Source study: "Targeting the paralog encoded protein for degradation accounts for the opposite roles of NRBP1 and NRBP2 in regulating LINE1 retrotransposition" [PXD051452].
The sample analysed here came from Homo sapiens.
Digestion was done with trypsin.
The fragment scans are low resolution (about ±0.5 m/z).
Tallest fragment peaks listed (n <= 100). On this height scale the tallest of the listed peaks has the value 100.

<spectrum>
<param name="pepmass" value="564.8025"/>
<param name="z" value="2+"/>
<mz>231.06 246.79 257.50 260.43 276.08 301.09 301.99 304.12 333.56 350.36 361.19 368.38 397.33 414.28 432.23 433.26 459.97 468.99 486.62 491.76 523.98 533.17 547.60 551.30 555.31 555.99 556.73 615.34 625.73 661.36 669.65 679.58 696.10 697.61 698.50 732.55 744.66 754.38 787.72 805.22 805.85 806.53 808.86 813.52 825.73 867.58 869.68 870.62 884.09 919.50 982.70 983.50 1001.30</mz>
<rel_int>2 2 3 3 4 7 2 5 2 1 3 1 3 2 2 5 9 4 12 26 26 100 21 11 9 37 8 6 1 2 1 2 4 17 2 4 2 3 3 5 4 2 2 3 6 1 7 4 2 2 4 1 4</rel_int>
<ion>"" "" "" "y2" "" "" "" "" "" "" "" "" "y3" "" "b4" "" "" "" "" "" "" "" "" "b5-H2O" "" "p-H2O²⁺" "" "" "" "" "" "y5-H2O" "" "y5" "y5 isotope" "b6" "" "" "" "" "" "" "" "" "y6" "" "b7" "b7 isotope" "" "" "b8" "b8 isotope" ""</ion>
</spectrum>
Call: VGM[Oxidation]KHYHLK
Match confidence: 98%
Modified residues: oxidation on M3 | Chemical formula: C51H81N15O12S | Calculated mass: 1127.5910 Da | Precursor mass error: -0.5 ppm | Share of listed intensity explained: 26% | Bond coverage: 5 of 8 | Source protein: Large ribosomal subunit protein uL15 (RPL27A, P46776) | Protein positions: 56-64 | Precursor neutral mass: 1127.590 Da | Order not fixed by the main ion series: V1-M3, H5-Y6